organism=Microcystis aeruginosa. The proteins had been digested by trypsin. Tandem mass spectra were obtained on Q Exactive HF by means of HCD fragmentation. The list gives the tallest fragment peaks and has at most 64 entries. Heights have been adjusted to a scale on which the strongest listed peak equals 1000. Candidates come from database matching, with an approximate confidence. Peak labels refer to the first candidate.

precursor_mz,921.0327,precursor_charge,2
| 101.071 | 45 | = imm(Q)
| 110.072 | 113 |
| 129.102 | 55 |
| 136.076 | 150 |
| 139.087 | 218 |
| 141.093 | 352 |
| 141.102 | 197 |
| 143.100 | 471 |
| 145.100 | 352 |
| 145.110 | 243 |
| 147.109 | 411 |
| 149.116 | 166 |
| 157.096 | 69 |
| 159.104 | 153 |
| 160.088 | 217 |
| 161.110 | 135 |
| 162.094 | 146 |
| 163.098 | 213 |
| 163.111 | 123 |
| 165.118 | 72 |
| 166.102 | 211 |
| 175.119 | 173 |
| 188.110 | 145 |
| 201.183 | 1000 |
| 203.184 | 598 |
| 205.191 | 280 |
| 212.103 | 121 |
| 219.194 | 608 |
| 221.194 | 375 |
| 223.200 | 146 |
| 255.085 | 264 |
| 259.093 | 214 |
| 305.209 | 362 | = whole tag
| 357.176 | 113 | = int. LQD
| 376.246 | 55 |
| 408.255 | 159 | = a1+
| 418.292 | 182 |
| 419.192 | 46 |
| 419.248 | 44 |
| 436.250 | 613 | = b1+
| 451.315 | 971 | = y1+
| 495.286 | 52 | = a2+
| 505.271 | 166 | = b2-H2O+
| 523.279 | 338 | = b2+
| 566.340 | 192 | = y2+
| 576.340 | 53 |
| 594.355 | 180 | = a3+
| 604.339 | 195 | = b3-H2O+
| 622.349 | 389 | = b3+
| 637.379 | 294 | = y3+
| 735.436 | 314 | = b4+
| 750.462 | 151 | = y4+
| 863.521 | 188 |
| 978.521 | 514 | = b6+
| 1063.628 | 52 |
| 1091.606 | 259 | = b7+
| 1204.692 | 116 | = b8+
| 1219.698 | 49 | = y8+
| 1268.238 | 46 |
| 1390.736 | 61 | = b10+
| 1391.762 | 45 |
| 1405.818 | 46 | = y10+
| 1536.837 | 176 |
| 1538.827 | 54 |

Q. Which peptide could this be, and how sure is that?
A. (itraq8)-MSVLQDLIADK(itraq8), probability 99%

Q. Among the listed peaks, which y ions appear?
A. y1, y2, y3, y4, y8 and y10.

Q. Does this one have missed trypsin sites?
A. No site was missed.

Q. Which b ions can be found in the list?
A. b1, b2, b3, b4, b6, b7, b8 and b10.